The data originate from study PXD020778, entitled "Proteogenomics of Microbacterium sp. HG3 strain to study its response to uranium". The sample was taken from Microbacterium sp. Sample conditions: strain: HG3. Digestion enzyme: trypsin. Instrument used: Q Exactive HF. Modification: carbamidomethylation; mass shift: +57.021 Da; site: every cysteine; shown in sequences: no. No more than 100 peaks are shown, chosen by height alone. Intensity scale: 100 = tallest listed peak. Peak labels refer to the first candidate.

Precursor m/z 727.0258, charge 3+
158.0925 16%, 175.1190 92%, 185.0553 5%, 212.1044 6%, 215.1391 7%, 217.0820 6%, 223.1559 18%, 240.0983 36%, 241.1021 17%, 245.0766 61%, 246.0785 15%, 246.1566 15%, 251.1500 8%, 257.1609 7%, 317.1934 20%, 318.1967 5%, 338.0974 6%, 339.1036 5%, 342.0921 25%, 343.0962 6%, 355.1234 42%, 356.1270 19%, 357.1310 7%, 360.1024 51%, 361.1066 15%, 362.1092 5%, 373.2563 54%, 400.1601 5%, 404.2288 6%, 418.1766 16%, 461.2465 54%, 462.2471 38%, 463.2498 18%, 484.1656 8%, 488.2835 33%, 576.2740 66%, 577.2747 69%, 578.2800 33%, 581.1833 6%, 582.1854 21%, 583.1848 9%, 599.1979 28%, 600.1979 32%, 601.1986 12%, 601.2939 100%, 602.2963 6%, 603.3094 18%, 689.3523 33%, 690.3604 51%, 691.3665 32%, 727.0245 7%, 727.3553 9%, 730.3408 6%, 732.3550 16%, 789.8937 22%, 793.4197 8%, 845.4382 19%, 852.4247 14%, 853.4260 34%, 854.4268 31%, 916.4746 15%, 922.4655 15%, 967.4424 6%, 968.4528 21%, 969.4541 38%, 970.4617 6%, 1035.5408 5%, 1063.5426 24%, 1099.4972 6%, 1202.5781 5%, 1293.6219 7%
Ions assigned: 175.1190 is y1 +R, 373.2563 is y3 +VV, 488.2835 is y4 +D, 603.3094 is y5 +D, 732.3550 is y6 +E, 845.4382 is y7 +L, 916.4746 is y8 +A, 1063.5426 is y9 +F, 1293.6219 is y11 +TE, 789.8937 is y13^2+ +ER, 215.1391 is b2 +IT, 601.2939 is b5 +RDD, 730.3408 is b6 +E, 158.0925 is y1-NH3, 257.1609 is y2-NH3, 1099.4972 is b9-NH3, 727.0245 is prec^3+, 342.0921 is internal DDE-H2O, 360.1024 is internal DDE, 343.0962 is internal DDE-H2O iso1, 361.1066 is internal DDE iso1, 362.1092 is internal DDE iso2, 602.2963 is b5 iso1, 727.3553 is prec^3+ iso1
Peptide call: ITRDDERTEFALEDDVVR
Match confidence: 99%
Lower-ranked matches: none
Modifications: none | Elemental formula: C91H147N27O35 | Theoretical neutral mass: 2178.0553 Da | Error: +0.1 ppm | Intensity explained: 36% | Backbone bonds with an ion: 12 of 17 | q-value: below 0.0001 | Precursor neutral mass: 2178.056 Da